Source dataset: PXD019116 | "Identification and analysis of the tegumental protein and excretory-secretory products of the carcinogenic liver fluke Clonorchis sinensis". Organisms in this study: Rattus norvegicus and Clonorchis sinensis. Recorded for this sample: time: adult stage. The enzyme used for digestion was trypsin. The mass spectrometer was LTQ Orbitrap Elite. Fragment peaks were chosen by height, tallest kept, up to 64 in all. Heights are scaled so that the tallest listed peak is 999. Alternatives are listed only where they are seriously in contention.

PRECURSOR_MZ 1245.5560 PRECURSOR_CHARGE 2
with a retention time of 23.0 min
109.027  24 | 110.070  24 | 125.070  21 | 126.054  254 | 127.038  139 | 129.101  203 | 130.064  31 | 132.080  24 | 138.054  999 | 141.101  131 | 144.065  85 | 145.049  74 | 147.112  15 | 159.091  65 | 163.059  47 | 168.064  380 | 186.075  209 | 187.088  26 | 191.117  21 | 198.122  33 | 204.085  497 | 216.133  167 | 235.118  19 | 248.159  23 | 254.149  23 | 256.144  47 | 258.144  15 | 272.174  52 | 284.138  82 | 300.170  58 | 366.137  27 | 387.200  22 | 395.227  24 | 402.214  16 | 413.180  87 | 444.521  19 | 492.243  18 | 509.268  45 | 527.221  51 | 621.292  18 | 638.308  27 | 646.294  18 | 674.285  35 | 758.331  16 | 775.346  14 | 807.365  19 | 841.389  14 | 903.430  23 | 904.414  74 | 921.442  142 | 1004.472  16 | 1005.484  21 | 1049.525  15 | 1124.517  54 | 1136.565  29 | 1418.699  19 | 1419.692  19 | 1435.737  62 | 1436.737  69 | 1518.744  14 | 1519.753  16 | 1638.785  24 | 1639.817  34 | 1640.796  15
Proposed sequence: no peptide assigned
Neutral mass: 2489.097 Da